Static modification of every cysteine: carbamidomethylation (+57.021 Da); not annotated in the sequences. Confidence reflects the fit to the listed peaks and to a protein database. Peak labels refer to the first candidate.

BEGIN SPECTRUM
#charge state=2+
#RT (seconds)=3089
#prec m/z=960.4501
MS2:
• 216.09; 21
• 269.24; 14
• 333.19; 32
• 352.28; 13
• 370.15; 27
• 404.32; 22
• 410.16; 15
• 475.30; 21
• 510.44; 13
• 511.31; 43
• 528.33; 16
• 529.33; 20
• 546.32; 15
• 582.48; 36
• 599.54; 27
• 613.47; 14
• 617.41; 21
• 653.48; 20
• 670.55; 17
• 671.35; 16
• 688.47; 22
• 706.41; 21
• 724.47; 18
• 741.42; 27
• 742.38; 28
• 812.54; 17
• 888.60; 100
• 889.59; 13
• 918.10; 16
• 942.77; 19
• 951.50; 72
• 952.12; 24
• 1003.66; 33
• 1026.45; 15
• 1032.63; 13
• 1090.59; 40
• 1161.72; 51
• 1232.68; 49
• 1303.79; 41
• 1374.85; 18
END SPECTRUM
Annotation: [(888.60, "y8"), (951.50, "p-H2O++"), (1161.72, "y11"), (1232.68, "y12"), (1303.79, "y13"), (1090.59, "y10"), (1003.66, "y9"), (333.19, "y2"), (742.38, "b9-NH3"), (370.15, "b4-H2O"), (599.54, "b7-H2O"), (741.42, "b9-H2O"), (688.47, "b8"), (404.32, "y3"), (475.30, "y4"), (617.41, "b7"), (216.09, "b2"), (529.33, "b6-NH3"), (1374.85, "y14"), (812.54, "b10-H2O"), (670.55, "b8-H2O"), (528.33, "b6-H2O"), (546.32, "b6"), (269.24, "b3-H2O"), (1032.63, "b12"), (889.59, "y8 13C")]
Suggested sequence: QSATGTAAAASDPNAMAAWK [99%]
PTMs: none; Molecular formula: C80H126N24O29S; Explained intensity: 73%; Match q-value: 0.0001; Observed mass: 1918.886 Da; Stretches of unproven order: Q1-S2, A3-T6, P13-M16, W19-K20

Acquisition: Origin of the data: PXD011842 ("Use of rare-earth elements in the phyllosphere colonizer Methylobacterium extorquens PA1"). This sample is of Methylorubrum extorquens PA1 origin. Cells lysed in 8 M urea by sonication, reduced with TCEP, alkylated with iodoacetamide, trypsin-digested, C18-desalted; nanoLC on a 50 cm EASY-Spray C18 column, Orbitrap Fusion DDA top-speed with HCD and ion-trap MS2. The sample: strain: PA1; material: bacterial cells. The enzyme used for digestion was trypsin. Instrument: Orbitrap Fusion; fragmentation: HCD. Low-resolution MS/MS; allow 0.5 m/z on fragment masses.